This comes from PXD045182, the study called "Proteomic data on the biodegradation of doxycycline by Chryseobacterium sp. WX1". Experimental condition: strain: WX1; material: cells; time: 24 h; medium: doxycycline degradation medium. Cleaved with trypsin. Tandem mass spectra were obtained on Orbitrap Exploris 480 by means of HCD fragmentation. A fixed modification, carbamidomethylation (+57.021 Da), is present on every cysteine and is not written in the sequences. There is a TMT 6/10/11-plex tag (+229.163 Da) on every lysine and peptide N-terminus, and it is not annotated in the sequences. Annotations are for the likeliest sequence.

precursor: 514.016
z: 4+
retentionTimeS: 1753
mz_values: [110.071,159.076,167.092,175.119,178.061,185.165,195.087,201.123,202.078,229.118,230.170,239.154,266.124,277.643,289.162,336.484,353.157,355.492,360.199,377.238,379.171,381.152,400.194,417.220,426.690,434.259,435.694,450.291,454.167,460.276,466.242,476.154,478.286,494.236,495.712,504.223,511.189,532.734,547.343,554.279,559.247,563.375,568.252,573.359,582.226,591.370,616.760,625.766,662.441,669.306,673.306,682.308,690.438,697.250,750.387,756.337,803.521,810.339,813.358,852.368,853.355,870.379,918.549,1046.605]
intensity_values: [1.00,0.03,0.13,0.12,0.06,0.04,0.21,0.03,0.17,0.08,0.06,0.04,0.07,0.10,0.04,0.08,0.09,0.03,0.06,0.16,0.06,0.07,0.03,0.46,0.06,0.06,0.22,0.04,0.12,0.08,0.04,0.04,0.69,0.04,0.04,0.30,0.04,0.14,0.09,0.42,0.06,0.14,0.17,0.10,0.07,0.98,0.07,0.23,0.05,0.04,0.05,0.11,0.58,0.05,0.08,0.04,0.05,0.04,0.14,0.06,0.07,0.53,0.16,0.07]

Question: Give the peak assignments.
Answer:
| m/z | ion |
|---|---|
| 175.119 | y1 +R |
| 289.162 | y2 +N |
| 360.199 | y3 +A |
| 417.220 | y4 +G |
| 554.279 | y5 +H |
| 277.643 | y5++ |
| 669.306 | y6 +D |
| 756.337 | y7 +S |
| 813.358 | y8 +G |
| 870.379 | y9 +G |
| 435.694 | y9++ |
| 504.223 | y10++ +H |
| 336.484 | y10+++ |
| 532.734 | y11++ +G |
| 355.492 | y11+++ |
| 568.252 | y12++ +A |
| 379.171 | y12+++ |
| 625.766 | y13++ +D |
| 682.308 | y14++ +L |
| 377.238 | b1 +F |
| 478.286 | b2 +T |
| 591.370 | b3 +I |
| 690.438 | b4 +V |
| 803.521 | b5 +L |
| 918.549 | b6 +D |
| 1046.605 | b8 +AG |
| 750.387 | b13++ |
| 400.194 | y4-NH3 |
| 852.368 | y9-H2O |
| 853.355 | y9-NH3 |
| 426.690 | y9-H2O++ |
| 495.712 | y10-NH3++ |
| 559.247 | y12-H2O++ |
| 616.760 | y13-H2O++ |
| 673.306 | y14-H2O++ |
| 460.276 | b2-H2O |
| 573.359 | b3-H2O |
| 450.291 | a2 |
| 563.375 | a3 |
| 662.441 | a4 |
| 167.092 | int GH-CO |
| 195.087 | int GH |
| 201.123 | int LD-CO |
| 229.118 | int LD |
| 266.124 | int AGH |
| 381.152 | int DAGH |
| 110.071 | H immonium |
| 230.170 | cleaved tag |

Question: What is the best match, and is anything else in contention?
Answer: FTIVLDAGHGGSDHGANR - almost certain

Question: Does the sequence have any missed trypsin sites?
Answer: None were missed.

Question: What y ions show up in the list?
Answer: y1, y2, y3, y4, y5, y6, y7, y8, y9, y10, y11, y12, y13 and y14.

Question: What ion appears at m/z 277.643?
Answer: m/z 277.643 corresponds to y5++, i.e. the last 5 residues (HGANR), charge 2+.

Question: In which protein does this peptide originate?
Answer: N-acetylmuramoyl-L-alanine amidase (EG352_16990, A0AAD1DXR2, Chryseobacterium indologenes), residues 13 to 30 (not unique: other genes encoding it, 1).